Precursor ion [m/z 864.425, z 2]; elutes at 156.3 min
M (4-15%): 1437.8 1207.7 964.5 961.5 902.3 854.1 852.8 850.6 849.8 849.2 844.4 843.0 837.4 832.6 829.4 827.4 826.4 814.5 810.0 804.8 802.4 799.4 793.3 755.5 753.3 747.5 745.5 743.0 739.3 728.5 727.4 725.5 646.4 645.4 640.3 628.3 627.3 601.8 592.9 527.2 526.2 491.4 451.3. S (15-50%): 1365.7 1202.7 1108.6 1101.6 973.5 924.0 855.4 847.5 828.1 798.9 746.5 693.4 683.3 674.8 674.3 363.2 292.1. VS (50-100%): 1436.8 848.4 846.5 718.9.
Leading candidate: [+304.2071]-WSFTFQTYAC[+57.0215]L, very strong, 99%
Modifications: a TMTpro tag on the N-terminus and carbamidomethylation on C10
Formula: C76[13C]7H115N15[15N]2O21S
Calculated monoisotopic mass: 1726.8350 Da
Intensity explained: 26%
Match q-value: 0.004
Protein: Deoxycytidine kinase (DCK, P27707)
Protein positions: 92-102
Labelled peaks:
| m/z | ion |
|---|---|
| 292.1 | y2 +C[+57.0215]L |
| 363.2 | y3 +A |
| 526.2 | y4 +Y |
| 627.3 | y5 +T |
| 902.3 | y7 +FQ |
| 491.4 | b1 +[+304.2071]-W |
| 725.5 | b3 +SF |
| 826.4 | b4 +T |
| 973.5 | b5 +F |
| 1101.6 | b6 +Q |
| 1202.7 | b7 +T |
| 1365.7 | b8 +Y |
| 1436.8 | b9 +A |
| 855.4 | p-H2O^2 |
| 827.4 | b4 13C |
| 1437.8 | b9 13C |

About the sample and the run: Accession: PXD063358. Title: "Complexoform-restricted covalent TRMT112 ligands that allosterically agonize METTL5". Taxon: Homo sapiens. Recorded for this sample: strain: Ramos; material: cells; extract: streptavidin enrichment of probe-labelled proteins (protein-directed ABPP); method: TMT multiplex, MS3, Orbitrap; multiplexed conditions: DMSO or competitors FWG-1A, FWG-1B, FWG-2A, FWG-2B (50 µM, 3 h) followed by alkyne probes FWG-3A, FWG-3B, FWG-4A, FWG-4B (10 µM, 1 h); fraction: 01. The digesting enzyme was trypsin. Acquired with CID fragmentation. Expect fragment mass errors of up to 0.5 m/z.